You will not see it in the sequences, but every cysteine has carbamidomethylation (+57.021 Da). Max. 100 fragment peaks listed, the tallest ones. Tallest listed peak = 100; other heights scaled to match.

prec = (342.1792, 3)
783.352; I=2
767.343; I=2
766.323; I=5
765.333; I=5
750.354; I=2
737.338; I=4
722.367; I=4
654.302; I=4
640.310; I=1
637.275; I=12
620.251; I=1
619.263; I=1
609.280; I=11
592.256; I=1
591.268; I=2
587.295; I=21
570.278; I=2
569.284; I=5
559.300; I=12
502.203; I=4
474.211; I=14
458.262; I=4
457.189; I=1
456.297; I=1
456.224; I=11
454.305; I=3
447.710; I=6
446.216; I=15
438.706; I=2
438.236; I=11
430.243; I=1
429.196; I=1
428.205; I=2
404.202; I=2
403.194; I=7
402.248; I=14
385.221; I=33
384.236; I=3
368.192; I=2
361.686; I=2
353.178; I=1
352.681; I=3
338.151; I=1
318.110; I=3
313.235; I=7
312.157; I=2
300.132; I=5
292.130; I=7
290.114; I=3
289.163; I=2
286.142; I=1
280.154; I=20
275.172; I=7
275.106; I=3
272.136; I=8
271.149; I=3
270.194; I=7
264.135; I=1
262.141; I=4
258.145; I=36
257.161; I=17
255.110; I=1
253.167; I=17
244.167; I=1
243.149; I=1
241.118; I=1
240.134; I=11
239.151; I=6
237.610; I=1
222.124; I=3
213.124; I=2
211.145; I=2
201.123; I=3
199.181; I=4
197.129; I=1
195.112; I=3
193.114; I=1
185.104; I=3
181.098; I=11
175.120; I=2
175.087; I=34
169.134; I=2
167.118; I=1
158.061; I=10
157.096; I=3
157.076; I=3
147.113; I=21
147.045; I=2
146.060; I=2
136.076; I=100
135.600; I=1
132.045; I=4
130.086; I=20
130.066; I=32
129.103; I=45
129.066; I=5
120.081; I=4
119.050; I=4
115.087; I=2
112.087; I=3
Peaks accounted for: 147.113 is y1, 275.172 is y2, 438.236 is y3, 640.310 is y4, 456.224 is y6²⁺, 270.194 is b2, 135.600 is b2²⁺, 385.221 is b3, 193.114 is b3²⁺, 587.295 is b4, 750.354 is b5, 129.103 is y1-H2O, 130.086 is y1-NH3, 257.161 is y2-H2O, 258.145 is y2-NH3, 447.710 is y6-NH3²⁺, 253.167 is b2-NH3, 368.192 is b3-NH3, 569.284 is b4-H2O, 559.300 is a4, 722.367 is a5, 264.135 is YQ-CO internal, 272.136 is RD internal, 290.114 is DW[+15.9949]-CO internal, 292.130 is YQ internal, 318.110 is DW[+15.9949] internal, 474.211 is RDW[+15.9949] internal, 637.275 is RDW[+15.9949]Y internal, 112.087 is immonium R-NH3, 136.076 is immonium Y
Leading candidate: IRDW[+15.9949]YQK, 90%
Theoretical neutral mass: 1023.5138 Da | Precursor error: +1.9 ppm | Bonds covered: 6 of 6 | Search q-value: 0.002 | Protein match: Keratin, type I cytoskeletal 19 (KRT19, P08727) | Order not shown by the fragments: none

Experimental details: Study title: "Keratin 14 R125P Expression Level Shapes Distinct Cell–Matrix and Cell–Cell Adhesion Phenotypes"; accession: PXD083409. Species of origin: Homo sapiens. Recorded for this sample: material: integrin adhesion complexes from keratinocytes; time: 72 h culture; extract: DTBP-crosslinked integrin adhesion complex isolation, in-gel trypsin digestion. Protein cleavage by trypsin. Instrument: Q Exactive HF.